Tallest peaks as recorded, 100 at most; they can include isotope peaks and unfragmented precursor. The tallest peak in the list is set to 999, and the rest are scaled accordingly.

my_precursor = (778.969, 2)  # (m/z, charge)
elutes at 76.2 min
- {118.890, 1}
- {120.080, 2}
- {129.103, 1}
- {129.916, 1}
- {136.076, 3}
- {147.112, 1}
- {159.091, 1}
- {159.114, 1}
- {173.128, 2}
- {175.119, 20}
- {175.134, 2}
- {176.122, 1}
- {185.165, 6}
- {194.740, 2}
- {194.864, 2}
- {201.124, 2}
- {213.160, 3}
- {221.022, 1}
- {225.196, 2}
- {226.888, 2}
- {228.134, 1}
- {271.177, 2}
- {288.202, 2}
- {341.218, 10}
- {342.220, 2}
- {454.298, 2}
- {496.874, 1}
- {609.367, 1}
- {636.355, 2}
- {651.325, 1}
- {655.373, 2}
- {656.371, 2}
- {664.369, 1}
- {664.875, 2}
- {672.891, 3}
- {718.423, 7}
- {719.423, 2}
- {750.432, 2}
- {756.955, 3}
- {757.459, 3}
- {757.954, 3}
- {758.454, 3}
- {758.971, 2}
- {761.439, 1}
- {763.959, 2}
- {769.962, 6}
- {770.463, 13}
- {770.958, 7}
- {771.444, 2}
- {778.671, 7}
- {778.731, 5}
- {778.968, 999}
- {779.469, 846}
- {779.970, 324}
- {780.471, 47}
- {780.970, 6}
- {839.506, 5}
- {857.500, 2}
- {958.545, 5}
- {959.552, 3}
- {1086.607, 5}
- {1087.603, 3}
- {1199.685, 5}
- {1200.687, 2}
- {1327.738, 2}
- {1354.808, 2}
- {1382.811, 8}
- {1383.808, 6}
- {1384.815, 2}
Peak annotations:
778.968,p++
779.469,p++ isotope
779.970,p++ 2nd isotope
780.471,p++ 3rd isotope
175.119,y1
341.218,b3
1382.811,b12
718.423,y6
1383.808,b12 isotope
185.165,a2
769.962,p-H2O++
839.506,b7
1086.607,y9-NH3
1199.685,y10-NH3
958.545,y8-NH3
213.160,b2
1087.603,y9-NH3 isotope
959.552,y8-NH3 isotope
672.891,y11++
719.423,y6 isotope
271.177,y2-NH3
1384.815,b12 2nd isotope
1327.738,y11-NH3
664.875,y11-NH3++ isotope
454.298,b4
288.202,y2
342.220,b3 isotope
120.080,imm F
1200.687,y10-NH3 isotope
857.500,y7-NH3
228.134,internal-VQ
664.369,y11-NH3++
176.122,y1 isotope
Proposed sequence: IVQLQTRPVSFLR
Posterior probability: 0.99
Modifications: none | Backbone bonds with an ion: 6 of 12

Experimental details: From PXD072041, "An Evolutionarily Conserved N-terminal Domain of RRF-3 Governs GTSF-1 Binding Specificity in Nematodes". Species in the dataset: Caenorhabditis briggsae and Pristionchus pacificus. Experimental condition: material: whole animals (gravid adults); genotype: wild type; treatment: IgG control (rabbit IgG); time: adult; extract: immunoprecipitation. Digestion of the proteins employed trypsin. Fragment spectra were generated by HCD and measured on Q Exactive Plus.